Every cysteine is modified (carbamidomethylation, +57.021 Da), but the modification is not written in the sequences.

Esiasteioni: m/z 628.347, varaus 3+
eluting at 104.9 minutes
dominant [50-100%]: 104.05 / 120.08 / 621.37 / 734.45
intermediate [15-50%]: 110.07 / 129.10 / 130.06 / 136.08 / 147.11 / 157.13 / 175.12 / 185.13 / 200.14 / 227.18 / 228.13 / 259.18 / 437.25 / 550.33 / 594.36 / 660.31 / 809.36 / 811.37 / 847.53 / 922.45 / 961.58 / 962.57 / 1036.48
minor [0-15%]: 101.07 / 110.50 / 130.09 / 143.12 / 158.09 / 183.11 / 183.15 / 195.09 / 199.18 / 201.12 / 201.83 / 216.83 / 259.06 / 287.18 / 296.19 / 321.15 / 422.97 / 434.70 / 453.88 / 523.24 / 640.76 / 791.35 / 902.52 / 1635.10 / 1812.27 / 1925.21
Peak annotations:
m/z 734.45: y6
m/z 621.37: y5
m/z 104.05: imm M
m/z 809.36: b8
m/z 175.12: y1
m/z 550.33: y4
m/z 1036.48: b10
m/z 200.14: internal LN-CO
m/z 660.31: b7-H2O
m/z 228.13: internal LN
m/z 847.53: y7
m/z 136.08: imm Y
m/z 961.58: y8
m/z 110.07: imm H
m/z 157.13: internal LA-CO
m/z 437.25: y3
m/z 185.13: internal LA
m/z 922.45: b9
m/z 227.18: internal IL
m/z 195.09: b2
m/z 791.35: b8-H2O
m/z 321.15: y2-NH3
m/z 199.18: internal IL-CO
m/z 158.09: y1-NH3
Potential peptides: {"GHPDVATMLNILALVYR": "99%"}
Chemical formula: C85H139N23O23S
Cleavages seen: 9 of 16
Source protein: Kinesin light chain 4 (KLC4, Q9NSK0)
Residues: 248-264
Taxon: Homo sapiens

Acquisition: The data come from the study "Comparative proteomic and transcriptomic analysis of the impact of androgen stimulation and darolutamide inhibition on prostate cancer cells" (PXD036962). Organism: Homo sapiens. Sample conditions: strain: VCaP; material: prostate cancer cell line. The digest was prepared with trypsin. Instrument: Q Exactive Plus, HCD.